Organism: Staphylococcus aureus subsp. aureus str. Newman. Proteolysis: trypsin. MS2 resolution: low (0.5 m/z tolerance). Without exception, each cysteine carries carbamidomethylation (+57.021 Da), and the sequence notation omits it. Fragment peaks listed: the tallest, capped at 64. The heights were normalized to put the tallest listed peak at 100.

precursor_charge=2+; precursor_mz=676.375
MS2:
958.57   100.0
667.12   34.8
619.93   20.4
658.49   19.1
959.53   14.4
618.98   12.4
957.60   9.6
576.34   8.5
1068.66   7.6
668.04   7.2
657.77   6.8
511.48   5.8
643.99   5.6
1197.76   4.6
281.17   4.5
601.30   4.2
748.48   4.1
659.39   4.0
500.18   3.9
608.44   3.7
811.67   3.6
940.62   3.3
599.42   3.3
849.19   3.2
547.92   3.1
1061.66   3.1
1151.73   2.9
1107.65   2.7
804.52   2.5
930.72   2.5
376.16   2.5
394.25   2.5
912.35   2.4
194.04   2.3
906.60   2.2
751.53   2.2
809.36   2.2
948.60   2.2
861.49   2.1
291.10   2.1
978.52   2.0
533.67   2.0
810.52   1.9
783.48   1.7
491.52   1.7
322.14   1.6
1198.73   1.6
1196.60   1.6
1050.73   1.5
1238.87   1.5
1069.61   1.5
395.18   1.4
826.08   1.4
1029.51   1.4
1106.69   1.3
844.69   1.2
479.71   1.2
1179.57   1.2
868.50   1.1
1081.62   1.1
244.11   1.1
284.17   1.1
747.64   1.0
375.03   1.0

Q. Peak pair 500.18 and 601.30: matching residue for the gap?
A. It works out to 101.12, which fits threonine (T) (residue mass 101.05).

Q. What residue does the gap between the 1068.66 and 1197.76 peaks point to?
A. The gap amounts to 129.10; the matching residue is glutamate (E) at residue mass 129.04.

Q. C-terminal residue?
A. Lysine, i.e. K.

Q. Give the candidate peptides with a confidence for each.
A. ISGK[Label:13C(6)15N(2)]PLFTSEEK[Label:13C(6)15N(2)]
Match confidence: very high

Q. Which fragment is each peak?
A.
394.25: b4
500.18: y4
547.92: y9^2
576.34: y10^2
601.30: y5
619.93: y11^2
667.12: precursor-H2O^2
748.48: y6
751.53: b7
861.49: y7
940.62: y8-H2O
958.57: y8
959.53: y8+i
1068.66: b10
1069.61: b10+i
1151.73: y10
1197.76: b11
1198.73: b11+i

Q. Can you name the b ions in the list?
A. b4, b7, b10 and b11.

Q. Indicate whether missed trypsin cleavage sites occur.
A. None.

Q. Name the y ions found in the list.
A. y4, y5, y6, y7, y8, y9, y10 and y11.